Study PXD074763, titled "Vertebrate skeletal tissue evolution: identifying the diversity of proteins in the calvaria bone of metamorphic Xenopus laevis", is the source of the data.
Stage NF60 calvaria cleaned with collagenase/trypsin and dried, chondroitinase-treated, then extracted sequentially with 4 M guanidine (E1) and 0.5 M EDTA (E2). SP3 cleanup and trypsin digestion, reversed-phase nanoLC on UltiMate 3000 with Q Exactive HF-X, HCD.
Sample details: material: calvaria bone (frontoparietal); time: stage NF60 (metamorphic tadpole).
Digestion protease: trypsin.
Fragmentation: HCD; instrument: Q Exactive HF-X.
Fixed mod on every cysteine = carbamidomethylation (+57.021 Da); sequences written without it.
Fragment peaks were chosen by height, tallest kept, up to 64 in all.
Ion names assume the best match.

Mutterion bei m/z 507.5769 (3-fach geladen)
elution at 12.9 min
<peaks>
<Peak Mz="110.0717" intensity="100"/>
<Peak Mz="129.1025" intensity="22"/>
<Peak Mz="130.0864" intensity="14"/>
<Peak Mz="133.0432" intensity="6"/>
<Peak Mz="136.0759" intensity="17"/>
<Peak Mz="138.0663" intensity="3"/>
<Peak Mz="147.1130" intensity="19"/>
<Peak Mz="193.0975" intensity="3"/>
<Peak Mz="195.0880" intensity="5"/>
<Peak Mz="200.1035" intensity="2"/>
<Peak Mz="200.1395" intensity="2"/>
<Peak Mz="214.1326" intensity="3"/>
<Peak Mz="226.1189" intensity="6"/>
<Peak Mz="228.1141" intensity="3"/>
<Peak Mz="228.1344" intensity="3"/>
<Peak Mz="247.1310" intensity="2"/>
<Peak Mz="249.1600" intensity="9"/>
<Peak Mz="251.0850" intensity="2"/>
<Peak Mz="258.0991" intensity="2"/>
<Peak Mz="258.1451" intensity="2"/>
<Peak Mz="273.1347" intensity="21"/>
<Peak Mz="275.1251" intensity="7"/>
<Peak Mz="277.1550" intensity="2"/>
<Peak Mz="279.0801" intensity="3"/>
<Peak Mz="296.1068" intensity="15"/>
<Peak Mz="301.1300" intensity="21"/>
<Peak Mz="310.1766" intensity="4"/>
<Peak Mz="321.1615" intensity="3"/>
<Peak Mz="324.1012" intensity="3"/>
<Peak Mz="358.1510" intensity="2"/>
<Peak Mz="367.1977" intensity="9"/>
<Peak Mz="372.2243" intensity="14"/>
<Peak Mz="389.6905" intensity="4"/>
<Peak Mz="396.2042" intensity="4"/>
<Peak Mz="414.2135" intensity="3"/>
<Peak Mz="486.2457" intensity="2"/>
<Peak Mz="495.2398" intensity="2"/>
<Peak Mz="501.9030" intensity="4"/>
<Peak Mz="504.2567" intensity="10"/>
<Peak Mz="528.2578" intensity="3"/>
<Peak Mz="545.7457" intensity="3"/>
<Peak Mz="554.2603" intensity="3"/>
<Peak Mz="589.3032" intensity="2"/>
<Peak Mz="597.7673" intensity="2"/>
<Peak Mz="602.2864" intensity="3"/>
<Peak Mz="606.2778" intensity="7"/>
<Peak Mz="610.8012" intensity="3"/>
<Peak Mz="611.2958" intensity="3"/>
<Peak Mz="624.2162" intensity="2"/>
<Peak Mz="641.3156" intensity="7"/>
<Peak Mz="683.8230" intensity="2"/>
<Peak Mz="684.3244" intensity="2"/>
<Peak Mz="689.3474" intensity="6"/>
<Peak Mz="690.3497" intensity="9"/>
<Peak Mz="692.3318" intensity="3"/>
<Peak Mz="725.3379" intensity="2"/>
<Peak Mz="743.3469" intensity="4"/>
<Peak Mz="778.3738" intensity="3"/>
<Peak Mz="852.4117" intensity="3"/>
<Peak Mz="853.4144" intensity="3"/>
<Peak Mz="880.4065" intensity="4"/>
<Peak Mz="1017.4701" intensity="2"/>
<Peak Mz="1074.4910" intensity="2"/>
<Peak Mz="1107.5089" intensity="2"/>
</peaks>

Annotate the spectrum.
110.0717 -> imm. H; 129.1025 -> y1-H2O; 130.0864 -> y1-NH3; 136.0759 -> imm. Y; 147.1130 -> y1; 195.0880 -> internal HG; 200.1395 -> internal IN-CO; 228.1344 -> internal IN; 247.1310 -> internal HH-CO; 249.1600 -> internal YI-CO; 273.1347 -> a2; 275.1251 -> internal HH; 277.1550 -> internal YI; 301.1300 -> b2; 310.1766 -> y2; 321.1615 -> y5++; 358.1510 -> internal HGY; 367.1977 -> y3; 389.6905 -> y6++; 396.2042 -> b3-H2O; 414.2135 -> b3; 486.2457 -> y4-H2O; 501.9030 -> precursor-NH3+++; 504.2567 -> y4; 528.2578 -> b4; 545.7457 -> y9-NH3++; 554.2603 -> y9++; 597.7673 -> b10-NH3++; 602.2864 -> y10-NH3++; 606.2778 -> b10++; 610.8012 -> y10++; 611.2958 -> b5-H2O; 641.3156 -> y5; 683.8230 -> y11-NH3++; 684.3244 -> y11-NH3++ M+1; 692.3318 -> y11++; 725.3379 -> b6-H2O; 743.3469 -> b6; 778.3738 -> y6; 852.4117 -> a7; 880.4065 -> b7; 1017.4701 -> b8; 1107.5089 -> y9

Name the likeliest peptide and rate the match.
1) HYINTNHHHGYK	99%

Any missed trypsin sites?
Missed cleavages: none.

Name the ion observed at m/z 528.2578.
m/z 528.2578 is identified as b4, representing the first 4 residues (HYIN), charge 1+.

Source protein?
Cystatin fetuin-A-type domain-containing protein (XELAEV_18029649mg, A0A974CTW0), residues 62 to 73 (not unique: other genes encoding it, 1).

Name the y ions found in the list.
y1, y2, y3, y4, y5, y6, y9, y10 and y11.